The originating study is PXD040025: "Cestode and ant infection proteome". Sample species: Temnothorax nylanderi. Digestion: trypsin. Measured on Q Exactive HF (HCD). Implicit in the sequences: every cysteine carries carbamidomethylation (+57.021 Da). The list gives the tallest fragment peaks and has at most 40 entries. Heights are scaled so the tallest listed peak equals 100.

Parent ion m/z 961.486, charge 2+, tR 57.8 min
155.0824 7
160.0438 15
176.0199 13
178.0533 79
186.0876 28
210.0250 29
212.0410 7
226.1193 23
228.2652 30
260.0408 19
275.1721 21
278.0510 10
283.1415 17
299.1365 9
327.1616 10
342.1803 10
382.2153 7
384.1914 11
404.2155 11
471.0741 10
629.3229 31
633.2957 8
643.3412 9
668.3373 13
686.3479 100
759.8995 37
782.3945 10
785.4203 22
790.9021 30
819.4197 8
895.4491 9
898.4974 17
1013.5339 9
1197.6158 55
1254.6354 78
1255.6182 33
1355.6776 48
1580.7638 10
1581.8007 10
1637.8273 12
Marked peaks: 275.17 y3, 404.22 y4, 629.32 y6, 686.35 y7, 785.42 y8, 898.50 y9, 1013.53 y10, 1197.62 y12, 1254.64 y13, 1355.68 y14, 1580.76 y16, 790.90 y16++, 1637.83 y17, 819.42 y17++, 186.09 b2, 342.18 b4, 668.34 b7, 782.39 y16-NH3++, 155.08 internal GP, 226.12 internal PQ, 283.14 internal GPQ, 384.19 internal GPQT
Hits:
* ANVGPQTGPSDLVGPQEGAK, 99%
Theoretical neutral mass: 1920.9541 Da; Share of listed intensity explained: 62%; Bonds covered: 13 of 19; Order not shown by the fragments: A1-N2, P5-Q6, P9-S10, P15-Q16, G18-K20